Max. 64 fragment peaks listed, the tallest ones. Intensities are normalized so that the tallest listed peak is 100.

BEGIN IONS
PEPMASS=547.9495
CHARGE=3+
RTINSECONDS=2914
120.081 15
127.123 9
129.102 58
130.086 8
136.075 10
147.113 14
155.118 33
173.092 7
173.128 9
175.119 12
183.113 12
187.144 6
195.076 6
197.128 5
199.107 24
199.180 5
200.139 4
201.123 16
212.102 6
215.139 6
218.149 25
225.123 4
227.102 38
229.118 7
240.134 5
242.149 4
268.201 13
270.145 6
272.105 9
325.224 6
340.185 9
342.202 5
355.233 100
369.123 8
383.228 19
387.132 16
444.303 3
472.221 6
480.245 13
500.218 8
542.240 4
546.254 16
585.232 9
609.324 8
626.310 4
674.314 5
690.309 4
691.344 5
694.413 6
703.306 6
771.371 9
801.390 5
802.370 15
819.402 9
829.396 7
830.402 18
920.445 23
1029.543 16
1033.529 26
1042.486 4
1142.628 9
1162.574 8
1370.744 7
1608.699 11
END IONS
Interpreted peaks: 175.119 -> y1, 444.303 -> y3, 1029.543 -> y8, 1142.628 -> y9, 1370.744 -> y11, 272.105 -> b2, 387.132 -> b3, 500.218 -> b4, 771.371 -> y6-NH3, 369.123 -> b3-H2O, 472.221 -> a4
Rank 1: C[Pyro-carbamidomethyl]KDLILQNDDLRR 40%
Observed mass: 1640.827 Da

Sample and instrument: The origin of the sample is Schistosoma mansoni. Sample details: material: esophageal fragment of adult worm; time: adult, 45 days after mouse infection. Cleavage enzyme: trypsin. These spectra were measured on Q Exactive HF.